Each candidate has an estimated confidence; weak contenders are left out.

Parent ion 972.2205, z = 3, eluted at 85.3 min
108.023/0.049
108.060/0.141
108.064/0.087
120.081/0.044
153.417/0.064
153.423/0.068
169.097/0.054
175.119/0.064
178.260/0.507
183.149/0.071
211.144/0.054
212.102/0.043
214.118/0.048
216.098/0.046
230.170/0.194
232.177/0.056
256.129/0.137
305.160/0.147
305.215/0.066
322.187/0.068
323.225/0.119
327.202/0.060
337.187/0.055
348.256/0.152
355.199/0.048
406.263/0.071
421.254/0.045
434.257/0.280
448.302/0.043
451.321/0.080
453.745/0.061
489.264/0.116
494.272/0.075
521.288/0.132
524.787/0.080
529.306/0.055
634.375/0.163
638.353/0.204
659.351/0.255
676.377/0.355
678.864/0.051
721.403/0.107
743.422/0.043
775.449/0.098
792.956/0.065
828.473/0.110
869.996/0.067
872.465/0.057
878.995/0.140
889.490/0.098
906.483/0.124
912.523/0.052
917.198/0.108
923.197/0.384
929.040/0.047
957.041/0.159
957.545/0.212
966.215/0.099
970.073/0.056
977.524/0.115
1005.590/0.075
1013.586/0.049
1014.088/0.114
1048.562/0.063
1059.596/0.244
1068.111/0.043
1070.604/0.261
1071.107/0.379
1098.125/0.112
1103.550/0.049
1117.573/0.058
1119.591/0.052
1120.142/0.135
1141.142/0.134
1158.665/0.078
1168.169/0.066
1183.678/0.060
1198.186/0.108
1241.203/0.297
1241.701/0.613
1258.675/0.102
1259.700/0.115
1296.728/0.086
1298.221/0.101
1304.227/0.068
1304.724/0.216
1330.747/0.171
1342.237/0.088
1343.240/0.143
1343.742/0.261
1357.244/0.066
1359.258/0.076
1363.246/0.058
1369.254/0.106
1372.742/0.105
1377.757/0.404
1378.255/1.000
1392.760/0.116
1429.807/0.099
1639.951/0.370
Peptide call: (tmtpro)-ESLSGQAAARPLVATVGLNVPASVRF - 0.99
Formula: C123[13C]7H217N35[15N]2O38; Bond coverage: 21 of 25; Source protein: Cytochrome b-c1 complex subunit Rieske, mitochondrial (Uqcrfs1, Q9CR68); Location: 53-78; Cleavage: one end was not made by the enzyme
Peak identities:
120.081,imm F
169.097,internal PA
183.149,internal PL-CO
211.144,internal PL
214.118,internal NV
256.129,internal PAS
305.160,y2-NH3
305.215,cleaved tag
322.187,y2
327.202,internal LNV
355.199,internal VPAS
406.263,a1
421.254,y3
434.257,b1
521.288,b2
634.375,b3
638.353,b10^2+
659.351,y6-NH3
676.377,y6
721.403,b4
743.422,b12^2+
775.449,y7
792.956,b13^2+
828.473,b14^2+
869.996,b15-H2O^2+
872.465,y8-NH3
878.995,b15^2+
889.490,y8
906.483,b6
957.041,b17^2+
957.545,b17^2+ M+1
966.215,parent-H2O^3+
977.524,b7
1013.586,b18^2+
1014.088,b18^2+ M+1
1048.562,b8
1059.596,y10
1070.604,b19^2+
1071.107,b19^2+ M+1
1119.591,b9
1120.142,b20^2+
1141.142,y23^2+
1158.665,y11
1241.203,y25^2+
1241.701,y12-H2O
1258.675,b10-NH3
1259.700,y12
1330.747,y13
1372.742,b11
1429.807,y14
1639.951,y16

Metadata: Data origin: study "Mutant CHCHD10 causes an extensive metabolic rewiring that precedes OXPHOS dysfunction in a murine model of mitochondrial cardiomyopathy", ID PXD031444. Sampled organism(s): Mus musculus. Experimental condition: material: heart. The sample was digested using trypsin. Mass spectrometer: Orbitrap Fusion Lumos. Fragmentation method: HCD.